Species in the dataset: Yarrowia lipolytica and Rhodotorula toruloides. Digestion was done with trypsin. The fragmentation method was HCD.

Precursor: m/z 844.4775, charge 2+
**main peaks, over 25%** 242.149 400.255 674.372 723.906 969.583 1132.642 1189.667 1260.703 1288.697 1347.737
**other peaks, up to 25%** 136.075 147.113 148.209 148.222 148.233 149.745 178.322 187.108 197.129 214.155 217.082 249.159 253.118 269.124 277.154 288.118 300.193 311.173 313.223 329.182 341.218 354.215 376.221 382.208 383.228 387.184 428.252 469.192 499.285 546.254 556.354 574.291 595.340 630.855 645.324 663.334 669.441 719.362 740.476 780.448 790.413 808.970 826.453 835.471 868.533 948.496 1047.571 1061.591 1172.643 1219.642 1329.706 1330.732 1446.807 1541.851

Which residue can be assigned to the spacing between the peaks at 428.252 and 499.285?
The distance between the peaks is 71.033, which fits the residue mass of alanine (A), 71.037.

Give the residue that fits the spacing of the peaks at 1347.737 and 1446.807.
It works out to 99.070, which fits valine (V) (residue mass 99.068).

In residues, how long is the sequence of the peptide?
Residues: 17.

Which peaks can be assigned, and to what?
imm. Y = 136.075; y1 = 147.113; internal-VS = 187.108; a3 = 214.155; b3 = 242.149; internal-IVS = 300.193; a4 = 313.223; b4 = 341.218; y4-NH3 = 383.228; y4 = 400.255; b5 = 428.252; b6 = 499.285; y5 = 556.354; y11 2+ = 595.340; y12 2+ = 630.855; y6 = 669.441; y13 2+ = 674.372; y14 2+ = 723.906; y7 = 740.476; y15 2+ = 780.448; precursor-H2O 2+ = 835.471; y8 = 868.533; y9 = 969.583; y10 = 1132.642; y11-NH3 = 1172.643; y11 = 1189.667; y12 = 1260.703; b13 = 1288.697; y13 = 1347.737; y14 = 1446.807; b16 = 1541.851

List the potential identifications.
* AGIVSAGYTQALRPGVK (prob. 99%)

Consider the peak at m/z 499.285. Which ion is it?
At m/z 499.285: b6, corresponding to the first 6 residues (AGIVSA), charge 1+.

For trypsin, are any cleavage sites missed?
There are none.